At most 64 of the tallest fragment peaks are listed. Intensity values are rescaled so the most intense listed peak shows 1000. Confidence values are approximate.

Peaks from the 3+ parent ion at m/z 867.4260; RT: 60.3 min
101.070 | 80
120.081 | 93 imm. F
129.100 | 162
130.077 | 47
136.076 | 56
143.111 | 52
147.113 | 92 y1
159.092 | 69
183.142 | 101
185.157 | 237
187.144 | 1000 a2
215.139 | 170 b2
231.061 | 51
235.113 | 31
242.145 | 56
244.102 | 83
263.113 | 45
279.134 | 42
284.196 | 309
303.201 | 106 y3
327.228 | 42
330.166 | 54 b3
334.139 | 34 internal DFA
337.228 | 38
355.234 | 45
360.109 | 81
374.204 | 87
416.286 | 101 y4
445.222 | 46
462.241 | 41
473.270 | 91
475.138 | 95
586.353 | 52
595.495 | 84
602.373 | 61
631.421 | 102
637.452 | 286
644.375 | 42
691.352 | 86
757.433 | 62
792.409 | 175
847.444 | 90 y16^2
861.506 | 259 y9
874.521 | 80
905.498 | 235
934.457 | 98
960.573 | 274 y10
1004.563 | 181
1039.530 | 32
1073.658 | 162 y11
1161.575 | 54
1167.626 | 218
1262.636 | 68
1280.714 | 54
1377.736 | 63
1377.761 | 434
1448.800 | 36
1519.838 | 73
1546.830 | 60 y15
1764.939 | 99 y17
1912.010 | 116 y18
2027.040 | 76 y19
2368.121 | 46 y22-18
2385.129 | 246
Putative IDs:
1) TLDDEDFAFDDDKIVSTASVLGVK: confident
Mods: none; Elemental formula: C114H178N26O43; Theoretical neutral mass: 2599.2541 Da; Mass error: +0.8 ppm; Matched intensity: 37%; Observed mass: 2599.256 Da; Stretches of unproven order: T1-L2, D4-E5, D10-K13, S16-V20, G22-V23

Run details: The sample was digested using trypsin.